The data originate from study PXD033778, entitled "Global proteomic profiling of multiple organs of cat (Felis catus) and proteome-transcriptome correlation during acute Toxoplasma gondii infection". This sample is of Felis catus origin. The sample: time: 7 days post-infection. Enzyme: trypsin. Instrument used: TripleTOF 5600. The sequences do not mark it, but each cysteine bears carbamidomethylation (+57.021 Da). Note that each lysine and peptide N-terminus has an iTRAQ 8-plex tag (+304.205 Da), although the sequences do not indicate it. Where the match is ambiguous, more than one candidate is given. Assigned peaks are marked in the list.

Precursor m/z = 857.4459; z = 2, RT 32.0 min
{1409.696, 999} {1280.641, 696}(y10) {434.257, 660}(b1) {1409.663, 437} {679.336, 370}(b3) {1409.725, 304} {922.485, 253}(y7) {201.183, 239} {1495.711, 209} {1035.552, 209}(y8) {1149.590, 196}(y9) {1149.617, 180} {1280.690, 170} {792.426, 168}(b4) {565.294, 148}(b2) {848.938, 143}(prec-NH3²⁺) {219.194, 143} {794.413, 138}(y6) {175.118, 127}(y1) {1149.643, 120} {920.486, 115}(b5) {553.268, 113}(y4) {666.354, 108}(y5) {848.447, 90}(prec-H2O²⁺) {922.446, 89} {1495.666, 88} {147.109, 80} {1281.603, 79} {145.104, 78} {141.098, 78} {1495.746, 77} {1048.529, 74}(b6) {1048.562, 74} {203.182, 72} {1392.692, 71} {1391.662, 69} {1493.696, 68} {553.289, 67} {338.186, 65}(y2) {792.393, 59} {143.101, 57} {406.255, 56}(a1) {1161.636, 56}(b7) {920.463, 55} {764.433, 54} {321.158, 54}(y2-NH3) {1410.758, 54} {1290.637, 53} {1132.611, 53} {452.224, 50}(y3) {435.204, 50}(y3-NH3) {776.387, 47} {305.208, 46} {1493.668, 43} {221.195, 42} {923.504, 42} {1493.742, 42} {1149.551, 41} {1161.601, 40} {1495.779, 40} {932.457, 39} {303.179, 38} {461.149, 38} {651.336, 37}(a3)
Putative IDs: {"EMNIQQLTNYR": "99%"}
PTMs: only the fixed ones
Elemental formula: C66[13C]7H120N21[15N]O23S
Precursor error: -2.9 ppm
Intensity explained: 46%
Bonds covered: 10 of 10
Source protein: Calretinin (CALB2, A0ABI7W8M9)
Residues: 234-244
Protein's organism: Felis catus
Measured neutral mass: 1712.877 Da
Order not fixed by the main ion series: none